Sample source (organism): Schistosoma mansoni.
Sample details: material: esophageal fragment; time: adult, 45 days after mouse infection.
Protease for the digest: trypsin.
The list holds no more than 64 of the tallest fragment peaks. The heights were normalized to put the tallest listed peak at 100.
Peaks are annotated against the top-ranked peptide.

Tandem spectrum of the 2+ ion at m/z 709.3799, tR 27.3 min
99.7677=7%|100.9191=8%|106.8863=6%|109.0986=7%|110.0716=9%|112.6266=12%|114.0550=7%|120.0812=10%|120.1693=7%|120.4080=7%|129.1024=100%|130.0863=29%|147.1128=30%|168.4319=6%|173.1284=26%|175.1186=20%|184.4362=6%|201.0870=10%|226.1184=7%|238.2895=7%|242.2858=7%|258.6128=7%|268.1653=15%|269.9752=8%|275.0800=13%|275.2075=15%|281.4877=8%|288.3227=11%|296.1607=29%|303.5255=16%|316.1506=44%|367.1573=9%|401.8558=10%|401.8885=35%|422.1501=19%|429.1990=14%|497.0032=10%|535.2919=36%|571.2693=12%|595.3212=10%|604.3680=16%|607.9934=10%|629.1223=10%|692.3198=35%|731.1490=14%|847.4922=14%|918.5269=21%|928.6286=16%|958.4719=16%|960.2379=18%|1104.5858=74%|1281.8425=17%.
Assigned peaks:
  114.0550 b1
  129.1024 y1-H2O
  130.0863 y1-NH3
  147.1128 y1
  201.0870 b2
  275.2075 y2
  296.1607 b3-H2O
  316.1506 int. SID
  429.1990 b4
  571.2693 b6
  604.3680 y5
  847.4922 y7
  918.5269 y8
  1104.5858 y10
Top candidate: (ac)-ASIDAADKSEIKK (prob. 0.99)
Modified residues: acetylation on the N-terminus
Chemical formula: C60H104N16O23
Calculated mass: 1416.7460 Da
Explained intensity: 46%
Bonds covered: 9 of 12
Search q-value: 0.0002
Organism: Schistosoma mansoni
Residues the ladder does not order: D7-K8, S9-I11